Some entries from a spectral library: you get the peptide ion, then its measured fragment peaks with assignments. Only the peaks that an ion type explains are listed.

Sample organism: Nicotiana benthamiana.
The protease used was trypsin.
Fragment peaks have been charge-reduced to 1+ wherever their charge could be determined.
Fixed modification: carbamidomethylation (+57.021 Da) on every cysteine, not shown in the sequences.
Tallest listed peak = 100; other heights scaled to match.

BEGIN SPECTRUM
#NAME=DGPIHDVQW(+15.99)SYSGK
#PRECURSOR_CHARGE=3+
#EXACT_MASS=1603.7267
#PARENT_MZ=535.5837
m/z (Th),Abund,Ion
101.071,60,imm Q
110.072,39,imm H
129.102,47,y1-H2O
136.076,63,imm Y
145.061,43,a2
147.113,27,y1
173.056,24,b2
204.134,30,y2
291.166,68,y3
454.229,51,y4
463.229,16,internal-PIHD
520.251,21,b5
541.262,100,y5
617.269,17,b6-H2O
635.278,37,b6
706.351,20,a7
725.325,91,y6-H2O
734.347,48,b7
743.336,45,y6
854.367,18,y7-NH3
862.405,23,b8
END SPECTRUM
Estimated confidence: very likely, 90%

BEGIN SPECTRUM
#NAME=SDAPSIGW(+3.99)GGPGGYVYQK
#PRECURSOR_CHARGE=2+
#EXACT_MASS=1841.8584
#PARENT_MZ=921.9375
m/z (Th),Abund,Ion
101.071,35,imm Q
129.102,44,y1-H2O
130.086,24,y1-NH3
136.076,60,imm Y
147.113,48,y1
203.066,17,b2
258.145,18,y2-NH3
274.103,23,b3
275.171,33,y2
438.235,50,y3
440.178,23,b5-H2O
537.303,17,y4
553.262,22,b6-H2O
911.463,31,y8
968.484,31,y9
1025.505,66,y10
1215.579,23,y11
1272.601,100,y12
1551.760,34,y15-H2O
1569.770,40,y15
END SPECTRUM
Estimated confidence: very likely, 90%